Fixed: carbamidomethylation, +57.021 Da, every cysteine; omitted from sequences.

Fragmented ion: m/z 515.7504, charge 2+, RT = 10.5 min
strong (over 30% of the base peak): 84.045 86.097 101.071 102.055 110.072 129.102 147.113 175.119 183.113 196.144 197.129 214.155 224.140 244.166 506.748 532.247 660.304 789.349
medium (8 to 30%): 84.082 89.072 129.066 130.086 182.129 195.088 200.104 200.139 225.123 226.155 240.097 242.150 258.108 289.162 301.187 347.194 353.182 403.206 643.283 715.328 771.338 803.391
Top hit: QLEQENNR
Estimated probability: 99%
Mods: none; Molecular formula: C40H67N15O17; Theoretical neutral mass: 1029.4839 Da; Mass error: +2.2 ppm; Intensity explained: 54%; Backbone bonds with an ion: 6 of 7; Order not shown by the fragments: Q1-L2
Labelled peaks: p-H2O^2 (506.748), y6 (789.349), E immonium (102.055), a2 (214.155), E-H2O immonium (84.045), y1 (175.119), y5 (660.304), a1 (101.071), b2-H2O (224.140), y4 (532.247), L/I immonium (86.097), y3 (403.206), b2-NH3 (225.123), y5-NH3 (643.283), internal EQ-H2O (240.097), b2 (242.150), internal EQ (258.108), y2 (289.162), y6-H2O (771.338), b3-H2O (353.182)

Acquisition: Organisms in this study: Caenorhabditis elegans and Homo sapiens. Protein digestion was performed with trypsin. How were the spectra acquired? On Q Exactive HF, using HCD.